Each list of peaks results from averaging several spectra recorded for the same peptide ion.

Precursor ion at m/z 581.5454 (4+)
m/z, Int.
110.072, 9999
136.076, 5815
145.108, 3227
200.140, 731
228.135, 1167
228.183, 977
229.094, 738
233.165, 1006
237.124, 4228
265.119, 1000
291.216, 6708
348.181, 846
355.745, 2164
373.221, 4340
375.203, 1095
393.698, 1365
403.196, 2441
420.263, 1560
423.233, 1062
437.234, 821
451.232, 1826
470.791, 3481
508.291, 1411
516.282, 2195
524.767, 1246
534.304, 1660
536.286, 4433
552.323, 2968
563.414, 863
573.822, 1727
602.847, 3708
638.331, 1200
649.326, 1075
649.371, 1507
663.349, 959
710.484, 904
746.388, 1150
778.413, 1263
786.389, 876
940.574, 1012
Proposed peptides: {"(+144.10)-EEIFTHFINVYHDNEK(+144.10)": "almost certain, 99%"}
Mods: an iTRAQ 4-plex tag on the N-terminus and an iTRAQ 4-plex tag on K16
Elemental formula: C101[13C]6H155N25[15N]2O31
Calculated monoisotopic mass: 2322.1524 Da
Intensity explained: 53%
Bond coverage: 11 of 15
Annotated peaks:
- imm. H, 110.07
- imm. Y, 136.08
- intact tag, 145.11
- int(IN-CO), 200.14
- int(IN), 228.14
- y1, 291.22
- a2, 375.20
- y5++, 393.70
- b2, 403.20
- y2, 420.26
- b6++, 451.23
- b3, 516.28
- b7++, 524.77
- y3, 534.30
- b9++, 638.33
- y4, 649.33
- b4, 663.35
- b5-H2O, 746.39
- y5, 786.39

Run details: The biological source of the sample is Plasmodium falciparum. Fragmented by HCD.